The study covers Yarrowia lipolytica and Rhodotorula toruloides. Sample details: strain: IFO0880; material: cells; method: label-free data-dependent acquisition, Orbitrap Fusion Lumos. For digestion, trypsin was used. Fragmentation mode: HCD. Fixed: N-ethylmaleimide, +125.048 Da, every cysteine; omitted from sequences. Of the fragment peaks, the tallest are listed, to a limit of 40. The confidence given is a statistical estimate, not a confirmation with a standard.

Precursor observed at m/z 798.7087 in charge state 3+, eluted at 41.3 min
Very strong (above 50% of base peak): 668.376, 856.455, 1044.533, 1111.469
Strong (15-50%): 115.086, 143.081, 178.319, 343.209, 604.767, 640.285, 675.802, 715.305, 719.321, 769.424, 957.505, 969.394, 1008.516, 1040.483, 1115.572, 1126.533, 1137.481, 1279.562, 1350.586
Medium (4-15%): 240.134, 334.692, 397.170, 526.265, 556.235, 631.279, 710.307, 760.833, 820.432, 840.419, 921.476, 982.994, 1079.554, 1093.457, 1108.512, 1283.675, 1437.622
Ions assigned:
115.086 → a2
143.081 → b2
240.134 → int. PAA
334.692 → y6++
343.209 → y3
556.235 → b11++
604.767 → b12++
631.279 → b13-H2O++
640.285 → b13++
668.376 → y6
675.802 → b14++
710.307 → b15-H2O++
715.305 → b7
719.321 → b15++
760.833 → b16-H2O++
769.424 → y7
840.419 → y17++
856.455 → y8
957.505 → y9
982.994 → y19++
1044.533 → y10
1093.457 → b11-H2O
1111.469 → b11
1115.572 → y11
1126.533 → y22++
1279.562 → b13
1283.675 → y13
1350.586 → b14
1437.622 → b15
Peptide call: AAGDDERPPSDPAASTSTPLDAPR
Estimated confidence: 99%
PTMs: none
Chemical formula: C98H156N30O40
Monoisotopic mass: 2393.1095 Da
Error: -2.2 ppm
Explained intensity: 84%
Observed mass: 2393.104 Da
Stretches of unproven order: G3-D5, E6-R7, P8-D11, P19-D21, A22-R24